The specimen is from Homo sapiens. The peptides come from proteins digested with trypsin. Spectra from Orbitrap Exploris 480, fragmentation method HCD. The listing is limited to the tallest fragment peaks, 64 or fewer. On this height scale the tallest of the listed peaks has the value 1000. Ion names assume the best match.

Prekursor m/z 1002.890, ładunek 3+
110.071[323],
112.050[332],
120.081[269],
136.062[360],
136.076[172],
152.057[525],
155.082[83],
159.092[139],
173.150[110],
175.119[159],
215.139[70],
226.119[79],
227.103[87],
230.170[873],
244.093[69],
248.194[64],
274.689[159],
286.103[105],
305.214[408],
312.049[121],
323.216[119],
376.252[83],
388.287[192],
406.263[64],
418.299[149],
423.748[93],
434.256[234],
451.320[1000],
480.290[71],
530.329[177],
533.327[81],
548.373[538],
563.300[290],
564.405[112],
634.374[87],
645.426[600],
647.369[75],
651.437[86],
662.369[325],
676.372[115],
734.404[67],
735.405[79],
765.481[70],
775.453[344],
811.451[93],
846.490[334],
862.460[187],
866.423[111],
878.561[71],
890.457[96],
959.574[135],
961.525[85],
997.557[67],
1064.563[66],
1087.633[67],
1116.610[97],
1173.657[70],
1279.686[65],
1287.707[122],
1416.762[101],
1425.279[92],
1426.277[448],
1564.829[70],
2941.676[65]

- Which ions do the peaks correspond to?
  305.21: whole tag, 406.26: a1, 434.26: b1, 451.32: y1, 563.30: b2, 564.41: y2, 634.37: a3, 651.44: y3, 662.37: b3, 765.48: y4, 775.45: b4, 846.49: b5, 878.56: y5, 959.57: b6, 1087.63: b7, 1116.61: y17^2+, 1287.71: b9

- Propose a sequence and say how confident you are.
  1. [TMTpro]-EEVLALQAEVAQREEELNSLK[TMTpro] | 99%

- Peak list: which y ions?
  y1, y2, y3, y4, y5 and y17.